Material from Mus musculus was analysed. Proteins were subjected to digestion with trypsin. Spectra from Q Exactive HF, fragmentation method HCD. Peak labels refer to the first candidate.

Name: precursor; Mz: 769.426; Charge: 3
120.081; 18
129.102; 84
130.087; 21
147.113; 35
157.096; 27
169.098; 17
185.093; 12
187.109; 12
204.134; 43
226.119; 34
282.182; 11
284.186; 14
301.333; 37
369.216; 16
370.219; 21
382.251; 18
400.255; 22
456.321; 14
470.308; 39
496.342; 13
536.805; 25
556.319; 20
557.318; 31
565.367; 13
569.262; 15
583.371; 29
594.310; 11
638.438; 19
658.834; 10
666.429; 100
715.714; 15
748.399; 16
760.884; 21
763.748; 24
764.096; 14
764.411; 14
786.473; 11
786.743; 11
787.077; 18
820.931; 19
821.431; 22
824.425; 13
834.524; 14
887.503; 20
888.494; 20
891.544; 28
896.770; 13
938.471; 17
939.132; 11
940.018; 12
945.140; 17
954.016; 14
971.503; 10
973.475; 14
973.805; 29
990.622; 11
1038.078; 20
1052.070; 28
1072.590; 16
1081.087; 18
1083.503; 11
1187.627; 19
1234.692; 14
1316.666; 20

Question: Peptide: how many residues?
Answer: It has 22 residues.

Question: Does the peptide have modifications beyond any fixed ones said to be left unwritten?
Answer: No, there is none to report.

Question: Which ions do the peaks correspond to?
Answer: 147.11 = y1, 204.13 = y2, 400.26 = y4, 786.47 = y7, 887.50 = y8, 1072.59 = y10, 536.81 = y10 2+, 1187.63 = y11, 594.31 = y11 2+, 1316.67 = y12, 658.83 = y12 2+, 820.93 = y16 2+, 470.31 = b4, 284.19 = b5 2+, 666.43 = b6, 382.25 = b7 2+, 834.52 = b8, 891.54 = b9, 990.62 = b10, 1234.69 = b12, 888.49 = b17 2+, 954.02 = b18 2+, 1052.07 = b20 2+, 129.10 = y1-H2O, 130.09 = y1-NH3, 187.11 = y2-NH3, 120.08 = b2-NH3 2+, 638.44 = a6, 763.75 = prec-NH3 3+, 157.10 = GV internal, 169.10 = PA internal, 226.12 = PAG internal, 569.26 = PAGVED internal, 821.43 = y16 2+ iso1

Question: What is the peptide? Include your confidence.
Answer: RVTIPVPAGVEDGQTVRMPVGK
Chance of being right: 99%
Runners-up: n/a

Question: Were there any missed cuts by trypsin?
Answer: Count: 2. Location: after R1 and R17.

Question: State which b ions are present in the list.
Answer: b4, b5, b6, b7, b8, b9, b10, b12, b17, b18 and b20.

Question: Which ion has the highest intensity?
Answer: Identity of m/z 666.429: b6 - the first 6 residues (RVTIPV), charge 1+.

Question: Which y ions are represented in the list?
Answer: y1, y2, y4, y7, y8, y10, y11, y12 and y16.